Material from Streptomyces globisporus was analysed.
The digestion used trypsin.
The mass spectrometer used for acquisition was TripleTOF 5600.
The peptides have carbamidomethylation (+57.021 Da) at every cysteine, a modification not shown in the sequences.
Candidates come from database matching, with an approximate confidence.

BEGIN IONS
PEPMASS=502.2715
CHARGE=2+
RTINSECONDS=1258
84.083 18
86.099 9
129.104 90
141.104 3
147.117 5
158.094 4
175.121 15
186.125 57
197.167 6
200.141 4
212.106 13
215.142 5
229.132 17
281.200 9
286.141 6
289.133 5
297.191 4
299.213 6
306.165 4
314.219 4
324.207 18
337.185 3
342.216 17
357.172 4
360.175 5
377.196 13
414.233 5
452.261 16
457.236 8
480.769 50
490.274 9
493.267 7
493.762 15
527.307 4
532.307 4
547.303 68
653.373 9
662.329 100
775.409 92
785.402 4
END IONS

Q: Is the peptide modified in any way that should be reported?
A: Yep: carbamylation on the N-terminus.

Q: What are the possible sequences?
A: (carb)-GKLDGIAMR, probability 0.90

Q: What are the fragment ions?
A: L/I immonium 86.099 | y1-NH3 158.094 | y1 175.121 | b2-NH3 212.106 | b2 229.132 | internal LDG 286.141 | y2-NH3 289.133 | y2 306.165 | a3 314.219 | b3-H2O 324.207 | b3 342.216 | y3-NH3 360.175 | y3 377.196 | internal KLDG 414.233 | y8^2+ 452.261 | b4 457.236 | y4 490.274 | parent-H2O^2+ 493.267 | parent-NH3^2+ 493.762 | y5 547.303 | y6 662.329 | y7 775.409